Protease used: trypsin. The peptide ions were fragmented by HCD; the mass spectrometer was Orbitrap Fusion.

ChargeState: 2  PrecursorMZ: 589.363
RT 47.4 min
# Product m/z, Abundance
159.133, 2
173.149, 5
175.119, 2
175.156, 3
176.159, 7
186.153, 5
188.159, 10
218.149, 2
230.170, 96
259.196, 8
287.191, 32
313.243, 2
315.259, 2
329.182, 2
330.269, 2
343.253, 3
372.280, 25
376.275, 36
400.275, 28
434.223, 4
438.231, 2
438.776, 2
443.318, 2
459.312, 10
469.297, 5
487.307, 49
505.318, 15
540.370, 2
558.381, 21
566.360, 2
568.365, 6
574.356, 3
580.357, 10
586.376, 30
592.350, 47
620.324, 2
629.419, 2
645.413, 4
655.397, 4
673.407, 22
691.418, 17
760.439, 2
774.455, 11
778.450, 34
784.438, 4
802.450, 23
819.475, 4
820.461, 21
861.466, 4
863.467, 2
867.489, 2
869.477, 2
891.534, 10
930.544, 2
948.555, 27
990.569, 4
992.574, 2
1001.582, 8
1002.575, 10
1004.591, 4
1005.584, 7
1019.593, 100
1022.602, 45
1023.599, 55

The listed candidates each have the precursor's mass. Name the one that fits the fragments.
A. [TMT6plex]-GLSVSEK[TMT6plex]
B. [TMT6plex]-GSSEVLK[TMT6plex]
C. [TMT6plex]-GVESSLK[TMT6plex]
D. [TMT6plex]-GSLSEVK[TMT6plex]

Candidate A. Matched fragment ions of the b and y series: 12 for A, 4 for B, 4 for C and 6 for D.

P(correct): 0.99
Ions assigned: 230.170 [cleaved tag] | 259.196 [a1] | 287.191 [b1] | 372.280 [a2] | 376.275 [y1] | 400.275 [b2] | 459.312 [a3] | 469.297 [b3-H2O] | 487.307 [b3] | 505.318 [y2] | 558.381 [a4] | 568.365 [b4-H2O] | 580.357 [precursor-H2O++] | 586.376 [b4] | 592.350 [y3] | 645.413 [a5] | 655.397 [b5-H2O] | 673.407 [b5] | 691.418 [y4] | 760.439 [y5-H2O] | 774.455 [a6] | 778.450 [y5] | 784.438 [b6-H2O] | 802.450 [b6] | 891.534 [y6]